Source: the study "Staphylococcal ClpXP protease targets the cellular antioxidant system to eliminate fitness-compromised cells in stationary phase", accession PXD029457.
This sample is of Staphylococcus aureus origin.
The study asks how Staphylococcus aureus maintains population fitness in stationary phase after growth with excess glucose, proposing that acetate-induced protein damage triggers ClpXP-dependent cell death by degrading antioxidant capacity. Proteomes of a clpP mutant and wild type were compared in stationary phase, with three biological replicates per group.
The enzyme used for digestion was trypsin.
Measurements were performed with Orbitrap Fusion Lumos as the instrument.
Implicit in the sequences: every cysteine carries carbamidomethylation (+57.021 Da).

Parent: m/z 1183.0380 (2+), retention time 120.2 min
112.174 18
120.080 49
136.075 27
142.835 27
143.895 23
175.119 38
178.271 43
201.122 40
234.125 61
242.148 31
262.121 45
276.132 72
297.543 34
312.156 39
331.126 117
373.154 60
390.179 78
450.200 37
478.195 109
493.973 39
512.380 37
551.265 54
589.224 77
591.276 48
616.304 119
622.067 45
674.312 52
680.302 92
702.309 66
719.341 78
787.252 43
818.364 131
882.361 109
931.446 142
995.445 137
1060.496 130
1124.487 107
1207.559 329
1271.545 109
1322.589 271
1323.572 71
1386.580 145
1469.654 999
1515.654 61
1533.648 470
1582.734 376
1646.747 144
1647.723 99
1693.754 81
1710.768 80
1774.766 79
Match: ISENFQIFDFELSDEQM[+15.9949]TR (confidence 99%)
Mods: oxidation on M17
Mass error: +1.5 ppm
Cleavages seen: 12 of 18
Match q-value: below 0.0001
Order taken from the database: I1-S2, E3-F5, S13-D14, Q16-T18
Assignments: imm. F at 120.080, y1 at 175.119, b2 at 201.122, b3-H2O at 312.156, internal SEN at 331.126, internal NFQ at 390.179, internal SENF at 478.195, y4 at 551.265, b5 at 591.276, y5-CH4SO at 616.304, y5 at 680.302, b6-NH3 at 702.309, b6 at 719.341, y7-CH4SO at 818.364, y7 at 882.361, y8-CH4SO at 931.446, y8 at 995.445, y9 at 1124.487, y10-CH4SO at 1207.559, y10 at 1271.545, y11-CH4SO at 1322.589, y11 at 1386.580, y12-CH4SO at 1469.654, y12-H2O at 1515.654, y12 at 1533.648, y13-CH4SO at 1582.734, y13 at 1646.747